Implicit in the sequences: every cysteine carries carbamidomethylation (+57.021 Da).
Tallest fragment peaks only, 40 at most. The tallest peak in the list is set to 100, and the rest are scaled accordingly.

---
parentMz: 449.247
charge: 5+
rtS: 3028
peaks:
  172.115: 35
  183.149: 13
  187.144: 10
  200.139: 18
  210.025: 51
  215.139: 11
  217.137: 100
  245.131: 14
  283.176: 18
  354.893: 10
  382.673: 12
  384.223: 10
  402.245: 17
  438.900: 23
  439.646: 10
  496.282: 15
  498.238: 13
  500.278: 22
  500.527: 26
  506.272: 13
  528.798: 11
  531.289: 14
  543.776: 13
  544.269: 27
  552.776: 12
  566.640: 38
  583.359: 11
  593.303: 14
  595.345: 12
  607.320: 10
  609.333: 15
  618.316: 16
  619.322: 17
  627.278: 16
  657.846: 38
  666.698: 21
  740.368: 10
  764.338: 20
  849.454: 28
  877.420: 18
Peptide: MITAKPGKTPIQVLHEYGMK
Match probability: 0.90
PTMs: none
Formula: C101H168N26O27S2
Intensity explained: 57%
Bond coverage: 8 of 19
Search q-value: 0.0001
Protein's organism: Homo sapiens
Annotated peaks:
217.137: a2
566.640: y15+++
657.846: y11++
849.454: y15++
544.269: y9-NH3++
438.900: y11+++
666.698: y18+++
764.338: y6
200.139: internal AK
877.420: y7
283.176: internal KPG
627.278: y5
245.131: b2
498.238: y4
543.776: y9-H2O++
552.776: y9++
382.673: y6++
215.139: internal IT
187.144: internal IT-CO
384.223: internal PGKT

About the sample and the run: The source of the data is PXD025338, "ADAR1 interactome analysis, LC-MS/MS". The sample is from Homo sapiens. Enzymatic digestion was performed using trypsin. Run on Q Exactive, fragmented with HCD.